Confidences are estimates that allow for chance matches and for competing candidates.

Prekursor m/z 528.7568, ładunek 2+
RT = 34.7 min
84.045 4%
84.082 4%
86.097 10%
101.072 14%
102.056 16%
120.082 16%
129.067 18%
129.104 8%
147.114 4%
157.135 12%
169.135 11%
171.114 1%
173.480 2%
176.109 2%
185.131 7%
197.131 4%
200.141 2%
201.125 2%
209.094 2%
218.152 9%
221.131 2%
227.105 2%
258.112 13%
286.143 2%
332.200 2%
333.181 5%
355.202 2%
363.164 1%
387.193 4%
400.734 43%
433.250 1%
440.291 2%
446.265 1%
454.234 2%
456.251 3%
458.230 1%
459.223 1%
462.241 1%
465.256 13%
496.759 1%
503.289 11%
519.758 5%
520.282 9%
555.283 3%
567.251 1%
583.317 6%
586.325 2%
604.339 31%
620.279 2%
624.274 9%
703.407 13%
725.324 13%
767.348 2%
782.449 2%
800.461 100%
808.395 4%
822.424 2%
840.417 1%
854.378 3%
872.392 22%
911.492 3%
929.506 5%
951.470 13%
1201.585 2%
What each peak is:
567.251 → y5
624.274 → y6
725.324 → y7
363.164 → y7^2+
872.392 → y8
185.131 → b2
332.200 → b3
433.250 → b4
822.424 → b8
951.470 → b9
808.395 → y8-CH4SO
854.378 → y8-H2O
157.135 → a2
496.759 → p-CH4SO^2+
519.758 → p-H2O^2+
84.045 → imm(E-H2O)
84.082 → imm(K-NH3)
86.097 → imm(L/I)
102.056 → imm(E)
120.082 → imm(F)
Possible peptides: {"ALFTGGM(ox)KES": "confident, 99%"}
Elemental formula: C45H73N11O16S | Calculated mass: 1055.4957 Da | Precursor error: +3.1 ppm | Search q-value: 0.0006 | Protein's organism: Homo sapiens | Precursor neutral mass: 1055.499 Da | Residues whose order the peaks leave open: A1-L2, G6-K8

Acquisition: Sample source (organism): Homo sapiens. Protease digestion: not performed. Acquired on Orbitrap Fusion.